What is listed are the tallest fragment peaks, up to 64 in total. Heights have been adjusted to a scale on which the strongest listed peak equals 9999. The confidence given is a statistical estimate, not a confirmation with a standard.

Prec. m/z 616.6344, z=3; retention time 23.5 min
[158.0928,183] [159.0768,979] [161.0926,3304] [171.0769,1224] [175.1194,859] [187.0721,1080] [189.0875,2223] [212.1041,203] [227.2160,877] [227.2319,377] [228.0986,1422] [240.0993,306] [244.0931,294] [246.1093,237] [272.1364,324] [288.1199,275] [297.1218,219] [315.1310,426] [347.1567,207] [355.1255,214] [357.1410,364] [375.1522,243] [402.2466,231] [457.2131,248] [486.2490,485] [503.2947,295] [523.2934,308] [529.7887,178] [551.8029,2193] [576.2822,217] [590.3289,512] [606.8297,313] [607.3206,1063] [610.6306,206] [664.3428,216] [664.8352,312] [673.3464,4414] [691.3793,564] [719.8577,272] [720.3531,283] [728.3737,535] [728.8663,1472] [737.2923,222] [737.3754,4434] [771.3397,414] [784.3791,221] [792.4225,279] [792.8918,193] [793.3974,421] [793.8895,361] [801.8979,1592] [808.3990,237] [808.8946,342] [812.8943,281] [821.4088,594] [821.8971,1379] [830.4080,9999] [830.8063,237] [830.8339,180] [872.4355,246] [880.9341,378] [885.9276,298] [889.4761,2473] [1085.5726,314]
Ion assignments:
175.12 → y1 +R
402.25 → y3 +LN
503.29 → y4 +T
590.33 → y5 +S
691.38 → y6 +T
792.42 → y7 +T
889.48 → y8 +P
523.29 → y9++ +R
551.80 → y10++ +G
673.35 → y12++ +DQ
737.38 → y13++ +Q
801.90 → y14++ +E
830.41 → y15++ +G
880.93 → y16++ +T
189.09 → b2 +ST
246.11 → b3 +G
375.15 → b4 +E
158.09 → y1-NH3
272.14 → y2-NH3
1085.57 → y10-NH3
606.83 → y11-H2O++
607.32 → y11-NH3++
664.34 → y12-H2O++
664.84 → y12-NH3++
728.37 → y13-H2O++
728.87 → y13-NH3++
792.89 → y14-H2O++
821.41 → y15-H2O++
821.90 → y15-NH3++
171.08 → b2-H2O
228.10 → b3-H2O
357.14 → b4-H2O
161.09 → a2
347.16 → a4
610.63 → prec-H2O+++
159.08 → internal TG
187.07 → internal GE
244.09 → internal QD
288.12 → internal TGE
297.12 → internal GEQ-H2O
315.13 → internal GEQ
457.21 → internal DQGR
First choice: STGEQDQGRPTTSTLNR (99%)
Modified residues: none
Bonds covered: 14 of 16
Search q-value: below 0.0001
Source protein: Eukaryotic translation initiation factor 4 gamma 1a isoform X1 (eif4g1a, A0A8M3B020)
Species: Danio rerio
Observed mass: 1846.881 Da

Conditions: Taxon: Danio rerio. The peptides result from digestion with trypsin. The peptide ions were fragmented by HCD.